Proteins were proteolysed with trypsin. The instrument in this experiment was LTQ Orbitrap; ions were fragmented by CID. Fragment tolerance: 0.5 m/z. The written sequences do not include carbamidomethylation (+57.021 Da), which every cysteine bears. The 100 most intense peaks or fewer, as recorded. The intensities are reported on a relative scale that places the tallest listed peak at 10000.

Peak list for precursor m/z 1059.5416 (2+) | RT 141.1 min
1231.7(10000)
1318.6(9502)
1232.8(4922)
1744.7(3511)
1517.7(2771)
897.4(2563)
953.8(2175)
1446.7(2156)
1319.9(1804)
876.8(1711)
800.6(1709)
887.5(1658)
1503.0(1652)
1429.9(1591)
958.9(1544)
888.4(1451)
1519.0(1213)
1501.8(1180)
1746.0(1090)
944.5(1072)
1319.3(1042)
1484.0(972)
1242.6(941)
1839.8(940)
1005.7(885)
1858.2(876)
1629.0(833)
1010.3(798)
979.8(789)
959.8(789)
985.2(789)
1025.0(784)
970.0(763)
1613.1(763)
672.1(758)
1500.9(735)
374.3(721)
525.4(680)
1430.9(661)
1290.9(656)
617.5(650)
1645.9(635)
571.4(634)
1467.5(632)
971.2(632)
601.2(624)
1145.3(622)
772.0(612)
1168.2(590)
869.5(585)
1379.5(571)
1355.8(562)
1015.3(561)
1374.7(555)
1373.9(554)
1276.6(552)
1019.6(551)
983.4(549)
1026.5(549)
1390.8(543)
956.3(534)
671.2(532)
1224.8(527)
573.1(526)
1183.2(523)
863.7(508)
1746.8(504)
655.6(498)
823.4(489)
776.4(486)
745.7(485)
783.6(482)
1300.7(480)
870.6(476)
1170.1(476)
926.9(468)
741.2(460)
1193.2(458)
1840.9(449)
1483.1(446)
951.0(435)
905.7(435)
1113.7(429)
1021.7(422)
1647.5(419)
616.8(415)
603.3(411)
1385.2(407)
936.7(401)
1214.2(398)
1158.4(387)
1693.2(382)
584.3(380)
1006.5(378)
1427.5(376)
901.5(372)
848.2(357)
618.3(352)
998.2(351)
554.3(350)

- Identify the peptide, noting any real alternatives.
  VLLFQAQSPEEMQGWINK (confidence 0.99)

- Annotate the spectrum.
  [(374.3, "y3+"), (584.3, "b5-NH3+"), (800.6, "b7+"), (869.5, "b8-H2O+"), (887.5, "b8+"), (944.5, "y16-H2O++"), (953.8, "y16++"), (1113.7, "b10+"), (1231.7, "y10+"), (1232.8, "y10+ isotope"), (1242.6, "b11+"), (1300.7, "y11-H2O+"), (1318.6, "y11+"), (1446.7, "y12+"), (1501.8, "b13+"), (1517.7, "y13+"), (1645.9, "y14+"), (1744.7, "b15+"), (1839.8, "b16-H2O+")]

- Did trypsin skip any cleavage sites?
  None were missed.